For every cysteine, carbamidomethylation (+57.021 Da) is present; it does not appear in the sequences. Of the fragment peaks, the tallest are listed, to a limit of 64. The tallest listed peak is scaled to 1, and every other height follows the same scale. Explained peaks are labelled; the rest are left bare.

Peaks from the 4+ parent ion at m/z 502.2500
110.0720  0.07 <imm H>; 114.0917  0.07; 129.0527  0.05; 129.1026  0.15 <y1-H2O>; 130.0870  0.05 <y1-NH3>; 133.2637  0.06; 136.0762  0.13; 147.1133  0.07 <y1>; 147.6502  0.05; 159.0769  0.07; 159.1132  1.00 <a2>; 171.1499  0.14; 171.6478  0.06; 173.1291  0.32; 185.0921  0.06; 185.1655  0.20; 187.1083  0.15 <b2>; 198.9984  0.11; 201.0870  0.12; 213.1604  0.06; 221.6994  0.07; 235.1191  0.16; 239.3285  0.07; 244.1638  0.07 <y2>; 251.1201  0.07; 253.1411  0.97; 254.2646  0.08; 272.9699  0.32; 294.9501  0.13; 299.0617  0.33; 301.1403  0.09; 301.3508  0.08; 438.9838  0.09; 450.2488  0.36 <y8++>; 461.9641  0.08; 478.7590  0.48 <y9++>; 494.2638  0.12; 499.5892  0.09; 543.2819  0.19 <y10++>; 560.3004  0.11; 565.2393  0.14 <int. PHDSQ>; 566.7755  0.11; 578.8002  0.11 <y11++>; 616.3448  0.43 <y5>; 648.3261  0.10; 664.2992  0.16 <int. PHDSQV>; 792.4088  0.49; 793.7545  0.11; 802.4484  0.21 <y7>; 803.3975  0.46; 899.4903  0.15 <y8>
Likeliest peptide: SVPHDSQVAEGPSVDTRPK (probable, 90%)
PTMs: none; Chemical formula: C84H136N26O31; Bonds covered: 9 of 18; Source protein: Junctional sarcoplasmic reticulum protein 1 (JSRP1, Q96MG2); Precursor neutral mass: 2004.971 Da; Order not fixed by the main ion series: S1-V2, P3-V8, S13-V14, D15-R17

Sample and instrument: The sample was sourced from Homo sapiens. Fragmentation = HCD.